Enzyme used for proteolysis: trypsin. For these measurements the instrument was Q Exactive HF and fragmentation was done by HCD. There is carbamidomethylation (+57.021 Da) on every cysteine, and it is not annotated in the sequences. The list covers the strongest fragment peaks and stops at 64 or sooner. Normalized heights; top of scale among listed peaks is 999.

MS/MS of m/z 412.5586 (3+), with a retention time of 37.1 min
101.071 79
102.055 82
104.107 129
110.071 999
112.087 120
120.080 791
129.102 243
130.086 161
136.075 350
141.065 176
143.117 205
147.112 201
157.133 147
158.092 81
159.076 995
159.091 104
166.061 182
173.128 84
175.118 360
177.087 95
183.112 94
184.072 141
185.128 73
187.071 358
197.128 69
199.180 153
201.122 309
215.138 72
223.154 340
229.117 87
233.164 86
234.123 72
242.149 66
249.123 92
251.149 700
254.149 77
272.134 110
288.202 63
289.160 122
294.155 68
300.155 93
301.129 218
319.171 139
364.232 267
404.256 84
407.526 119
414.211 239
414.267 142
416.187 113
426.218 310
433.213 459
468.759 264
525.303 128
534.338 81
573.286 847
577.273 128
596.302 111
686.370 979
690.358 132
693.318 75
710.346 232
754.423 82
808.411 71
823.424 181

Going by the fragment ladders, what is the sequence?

The precursor appears at m/z 412.5586 with charge 3+; its neutral mass is 1234.654 Da.

Reading from the C-terminal end, the y series starts at water plus a proton (19.018):
y1 175.118: +156.100 = R
y2 289.160: +114.042 = N
y3 426.218: +137.058 = H
y4 573.286: +147.068 = F
y5 686.370: +113.084 = L/I
y6 823.424: +137.054 = H
Between the last y ion and the whole peptide (MH+): 412.24 = unidentified residues

With a proton (1.007) as the starting point, the b ladder from the N-terminus reads:
b ion 187.071: +186.064 = a gap consistent with W, or A + D, or E + G
b ion 300.155: +113.084 = L/I

Given the precursor mass, the b ion at 300.155 and the y ion at 823.424 break bonds that are 113.09 apart: L/I

So far the sequence reads <gap 186.064>LLHLFHNR, with masses in place of the unread parts. I and L are not distinguished.

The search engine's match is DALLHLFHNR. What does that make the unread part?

DA weighs 186.064, for the gap of 186.064.
Whole peptide: calculated 1234.657 Da, measured 1234.654.

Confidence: 0.99
What each peak is: 110.071 = H immonium; 159.076 = a2; 686.370 = y5; 573.286 = y4; 120.080 = F immonium; 251.149 = int LH; 175.118 = y1; 187.071 = b2; 223.154 = int LH-28; 426.218 = y3; 364.232 = int LLH; 468.759 = y7^2+; 823.424 = y6; 157.133 = int AL-28; 525.303 = y8^2+; 289.160 = y2; 112.087 = R-17 immonium; 272.134 = y2-17; 300.155 = b3; 158.092 = y1-17; 185.128 = int AL